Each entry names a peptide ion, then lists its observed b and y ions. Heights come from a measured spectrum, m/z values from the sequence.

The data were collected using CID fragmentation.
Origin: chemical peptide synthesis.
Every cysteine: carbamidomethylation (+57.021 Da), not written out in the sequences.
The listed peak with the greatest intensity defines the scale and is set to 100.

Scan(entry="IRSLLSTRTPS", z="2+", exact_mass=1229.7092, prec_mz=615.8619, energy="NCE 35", data={203.103: (16, "y2"), 270.192: (18, "b2"), 292.200: (1, "b5(2+)"), 304.150: (7, "y3"), 357.224: (6, "b3"), 437.753: (1, "y8(2+)"), 460.251: (6, "y4"), 464.290: (100, "b8(2+)"), 470.309: (10, "b4"), 481.269: (2, "y9(2+)"), 514.814: (29, "b9(2+)"), 559.320: (14, "y10(2+)"), 561.299: (12, "y5"), 563.341: (28, "b10(2+)"), 583.393: (26, "b5"), 648.331: (40, "y6"), 670.425: (11, "b6"), 761.415: (31, "y7"), 771.472: (11, "b7"), 874.499: (25, "y8"), 927.573: (4, "b8"), 961.531: (87, "y9")})

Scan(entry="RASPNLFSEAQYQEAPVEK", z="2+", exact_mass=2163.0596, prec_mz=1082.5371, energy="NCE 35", data={375.224: (2, "y3"), 472.277: (51, "y4"), 526.273: (6, "b5"), 543.314: (24, "y5"), 639.357: (9, "b6"), 672.356: (7, "y6"), 682.833: (2, "b12(2+)"), 746.863: (2, "b13(2+)"), 786.426: (21, "b7"), 800.415: (5, "y7"), 811.384: (3, "b14(2+)"), 846.902: (4, "b15(2+)"), 873.458: (6, "b8"), 895.429: (1, "b16(2+)"), 925.452: (6, "y16(2+)"), 944.963: (2, "b17(2+)"), 963.478: (13, "y8"), 1002.500: (29, "b9"), 1009.484: (5, "b18(2+)"), 1073.537: (36, "b10"), 1091.537: (1, "y9"), 1162.574: (15, "y10"), 1201.596: (30, "b11"), 1291.616: (3, "y11"), 1364.659: (24, "b12"), 1378.649: (9, "y12"), 1492.718: (25, "b13"), 1525.717: (6, "y13"), 1621.760: (54, "b14"), 1638.801: (3, "y14"), 1692.798: (100, "b15"), 1849.897: (3, "y16"), 1888.919: (8, "b17"), 1936.929: (1, "y17")})

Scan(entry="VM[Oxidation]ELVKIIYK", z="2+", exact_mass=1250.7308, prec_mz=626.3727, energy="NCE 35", data={247.111: (26, "b2"), 310.176: (43, "y2"), 376.154: (29, "b3"), 382.257: (3, "y6(2+)"), 423.260: (23, "y3"), 438.799: (1, "y7(2+)"), 471.788: (3, "b8(2+)"), 489.238: (29, "b4"), 503.321: (30, "y8(2+)"), 536.344: (31, "y4"), 553.320: (7, "b9(2+)"), 576.839: (100, "y9(2+)"), 588.306: (30, "b5"), 664.439: (43, "y5"), 716.401: (6, "b6"), 763.508: (59, "y6"), 829.485: (20, "b7"), 876.592: (41, "y7"), 942.569: (41, "b8"), 1005.634: (96, "y8"), 1105.633: (27, "b9"), 1152.670: (1, "y9")})

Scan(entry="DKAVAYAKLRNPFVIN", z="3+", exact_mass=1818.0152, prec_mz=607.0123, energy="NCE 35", data={244.129: (5, "b2"), 246.145: (5, "y2"), 315.166: (4, "b3"), 414.235: (5, "b4"), 480.779: (1, "b9(2+)"), 485.272: (4, "b5"), 486.785: (3, "y8(2+)"), 492.282: (5, "y4"), 550.832: (2, "y9(2+)"), 558.830: (6, "b10(2+)"), 586.351: (3, "y10(2+)"), 589.334: (6, "y5"), 615.851: (6, "b11(2+)"), 648.335: (3, "b6"), 667.883: (4, "y11(2+)"), 703.377: (12, "y6"), 719.372: (3, "b7"), 737.912: (18, "b13(2+)"), 752.935: (11, "y13(2+)"), 787.446: (100, "b14(2+)"), 788.454: (70, "y14(2+)"), 843.988: (80, "b15(2+)"), 847.467: (1, "b8"), 852.501: (1, "y15(2+)")})

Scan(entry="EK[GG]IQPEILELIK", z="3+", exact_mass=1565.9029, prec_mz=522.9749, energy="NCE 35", data={243.140: (4, "b3(2+)"), 260.197: (3, "y2"), 307.169: (1, "b4(2+)"), 308.207: (2, "y5(2+)"), 355.695: (3, "b5(2+)"), 364.749: (12, "y6(2+)"), 372.188: (2, "b2"), 373.281: (3, "y3"), 420.217: (16, "b6(2+)"), 429.271: (2, "y7(2+)"), 476.759: (31, "b7(2+)"), 477.797: (40, "y8(2+)"), 485.272: (11, "b3"), 502.324: (17, "y4"), 533.301: (3, "b8(2+)"), 541.826: (1, "y9(2+)"), 598.368: (6, "y10(2+)"), 613.330: (15, "b4"), 615.408: (33, "y5"), 654.364: (100, "b10(2+)"), 710.383: (2, "b5"), 710.906: (9, "b11(2+)"), 719.437: (4, "y11(2+)"), 728.492: (29, "y6"), 839.426: (5, "b6"), 857.534: (2, "y7"), 952.510: (2, "b7"), 954.587: (6, "y8")})

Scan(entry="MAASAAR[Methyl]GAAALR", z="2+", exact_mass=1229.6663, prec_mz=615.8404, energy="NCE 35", data={175.119: (10, "y1"), 203.085: (7, "b2"), 274.122: (10, "b3"), 279.672: (2, "y6(2+)"), 288.203: (5, "y2"), 337.176: (1, "b7(2+)"), 359.240: (9, "y3"), 361.154: (3, "b4"), 364.730: (3, "y7(2+)"), 365.687: (2, "b8(2+)"), 400.248: (5, "y8(2+)"), 401.205: (4, "b9(2+)"), 430.277: (10, "y4"), 432.191: (5, "b5"), 435.767: (7, "y9(2+)"), 436.724: (10, "b10(2+)"), 472.243: (42, "b11(2+)"), 479.283: (7, "y10(2+)"), 501.314: (23, "y5"), 503.228: (14, "b6"), 514.802: (13, "y11(2+)"), 528.785: (4, "b12(2+)"), 550.320: (5, "y12(2+)"), 558.336: (100, "y6"), 673.345: (16, "b7"), 728.453: (2, "y7"), 730.366: (4, "b8"), 799.490: (3, "y8"), 801.404: (14, "b9"), 870.527: (3, "y9"), 872.441: (20, "b10"), 943.478: (45, "b11"), 1028.596: (28, "y11"), 1056.562: (96, "b12")})